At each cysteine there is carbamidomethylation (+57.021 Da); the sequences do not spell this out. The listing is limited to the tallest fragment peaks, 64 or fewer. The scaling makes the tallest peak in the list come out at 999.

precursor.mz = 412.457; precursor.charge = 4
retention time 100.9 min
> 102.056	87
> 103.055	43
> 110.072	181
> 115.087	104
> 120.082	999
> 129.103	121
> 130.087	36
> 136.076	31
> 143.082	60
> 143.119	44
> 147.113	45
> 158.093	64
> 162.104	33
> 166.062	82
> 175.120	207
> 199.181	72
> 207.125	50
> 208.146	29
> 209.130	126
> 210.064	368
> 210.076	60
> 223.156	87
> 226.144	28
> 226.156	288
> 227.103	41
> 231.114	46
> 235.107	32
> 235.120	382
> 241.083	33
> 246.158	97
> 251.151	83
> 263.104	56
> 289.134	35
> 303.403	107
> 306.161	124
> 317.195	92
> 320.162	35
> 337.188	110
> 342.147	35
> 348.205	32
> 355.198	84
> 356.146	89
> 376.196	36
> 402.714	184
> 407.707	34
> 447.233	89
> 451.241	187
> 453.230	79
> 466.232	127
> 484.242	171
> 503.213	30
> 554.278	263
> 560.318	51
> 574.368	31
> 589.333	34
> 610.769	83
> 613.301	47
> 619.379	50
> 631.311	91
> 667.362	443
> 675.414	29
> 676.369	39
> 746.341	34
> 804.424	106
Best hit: KPEEFDPHLTFMR
Certainty: 99%
Formula: C75H111N19O21S
Monoisotopic mass: 1645.7923 Da
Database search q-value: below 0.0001
Taxon: Drosophila melanogaster
Observed mass: 1645.799 Da
Identified fragments: y1 = 175.120 | y2 = 306.161 | y3 = 453.230 | y4 = 554.278 | y5 = 667.362 | y6 = 804.424 | y6++ = 402.714 | y7++ = 451.241 | b2 = 226.156 | b3 = 355.198 | b4 = 484.242 | b5 = 631.311 | b6 = 746.341 | y1-NH3 = 158.093 | y2-NH3 = 289.134 | b2-H2O = 208.146 | b2-NH3 = 209.130 | b3-H2O = 337.188 | b4-H2O = 466.232 | b5-H2O = 613.301 | PH-CO internal = 207.125 | HL-CO internal = 223.156 | PE internal = 227.103 | FD-CO internal = 235.107 | PH internal = 235.120 | HL internal = 251.151 | FD internal = 263.104 | PHL internal = 348.205 | PEE internal = 356.146 | PEEF internal = 503.213 | Imm-E = 102.056 | Imm-H = 110.072 | Imm-F = 120.082

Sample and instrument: Biological source: Drosophila melanogaster. The protease here was trypsin. The data were collected using HCD fragmentation.